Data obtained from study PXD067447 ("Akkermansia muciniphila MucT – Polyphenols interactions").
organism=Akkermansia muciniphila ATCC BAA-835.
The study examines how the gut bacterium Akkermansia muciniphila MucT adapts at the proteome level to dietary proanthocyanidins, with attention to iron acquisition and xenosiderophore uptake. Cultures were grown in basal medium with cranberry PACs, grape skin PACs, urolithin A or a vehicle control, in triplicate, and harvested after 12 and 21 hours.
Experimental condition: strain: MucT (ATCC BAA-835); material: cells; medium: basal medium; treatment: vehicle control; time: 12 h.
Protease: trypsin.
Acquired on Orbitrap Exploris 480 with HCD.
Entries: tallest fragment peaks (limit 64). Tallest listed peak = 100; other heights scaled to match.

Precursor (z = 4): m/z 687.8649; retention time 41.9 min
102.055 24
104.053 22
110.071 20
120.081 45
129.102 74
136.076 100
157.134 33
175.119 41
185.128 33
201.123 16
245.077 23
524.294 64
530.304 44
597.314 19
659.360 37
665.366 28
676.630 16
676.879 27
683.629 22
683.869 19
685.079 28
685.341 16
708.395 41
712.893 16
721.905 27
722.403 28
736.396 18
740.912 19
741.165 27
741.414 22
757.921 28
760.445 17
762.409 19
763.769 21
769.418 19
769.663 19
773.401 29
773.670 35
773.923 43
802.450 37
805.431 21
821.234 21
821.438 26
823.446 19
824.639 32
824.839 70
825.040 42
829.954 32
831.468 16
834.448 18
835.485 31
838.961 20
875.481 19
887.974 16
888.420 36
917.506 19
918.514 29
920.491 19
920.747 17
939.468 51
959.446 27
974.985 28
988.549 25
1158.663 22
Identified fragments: {"120.081": "F immonium", "530.304": "y5", "175.119": "y1", "659.360": "y6", "888.420": "y8", "829.954": "b15-H2O²⁺", "773.401": "y7", "722.403": "b13²⁺ isotope", "665.366": "b12²⁺", "959.446": "y9", "721.905": "b13²⁺", "102.055": "E immonium", "838.961": "b15²⁺", "712.893": "b13-H2O²⁺"}
Possible identities:
1) STRFPKPEVLSSLFSLADNEGANIR	fairly confident, 90%
Theoretical neutral mass: 2747.4242 Da; Precursor mass error: +2.3 ppm; Explained intensity: 23%; Cleavages seen: 9 of 24; Organism: Akkermansia muciniphila; Observed mass: 2747.430 Da